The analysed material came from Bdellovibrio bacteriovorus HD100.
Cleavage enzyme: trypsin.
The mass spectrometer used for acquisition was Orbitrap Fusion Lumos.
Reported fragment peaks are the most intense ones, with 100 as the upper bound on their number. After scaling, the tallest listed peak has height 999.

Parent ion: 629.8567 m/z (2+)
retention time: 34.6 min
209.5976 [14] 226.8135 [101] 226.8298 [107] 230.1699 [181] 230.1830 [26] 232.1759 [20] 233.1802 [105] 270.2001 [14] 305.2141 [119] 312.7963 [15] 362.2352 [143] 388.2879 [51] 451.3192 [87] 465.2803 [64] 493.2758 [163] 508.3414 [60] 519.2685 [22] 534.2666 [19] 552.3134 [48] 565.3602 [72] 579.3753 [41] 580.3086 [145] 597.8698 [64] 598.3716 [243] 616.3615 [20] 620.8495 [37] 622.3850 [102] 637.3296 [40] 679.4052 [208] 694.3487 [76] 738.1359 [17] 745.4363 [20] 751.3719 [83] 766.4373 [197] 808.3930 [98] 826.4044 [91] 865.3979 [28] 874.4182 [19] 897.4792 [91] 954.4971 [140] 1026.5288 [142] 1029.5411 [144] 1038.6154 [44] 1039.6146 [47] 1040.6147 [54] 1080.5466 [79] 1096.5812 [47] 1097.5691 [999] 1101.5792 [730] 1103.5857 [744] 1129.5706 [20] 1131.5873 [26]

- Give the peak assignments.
  y5+	679.41
y6+	766.44
b2+	493.28
b3+	580.31
b1+	362.24
tag ion	305.21
y4+	622.39
b7+	808.39
y7+	897.48
y1+	451.32
b6+	751.37
b5+	694.35
y3+	565.36
a2+	465.28
y2+	508.34
a3+	552.31
b4+	637.33
precursor-H2O++	620.85

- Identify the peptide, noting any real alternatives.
  [TMTpro]-GMSGGGGK[TMTpro] (secure, 99%)

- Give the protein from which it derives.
  Adventurous gliding motility protein V (aglV, Q6MRB0), residues 2 to 9.

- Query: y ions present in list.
  y1, y2, y3, y4, y5, y6 and y7.

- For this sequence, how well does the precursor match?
  Theoretical m/z = 629.8571, thus error = -0.6 ppm.

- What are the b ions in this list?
  b1, b2, b3, b4, b5, b6 and b7.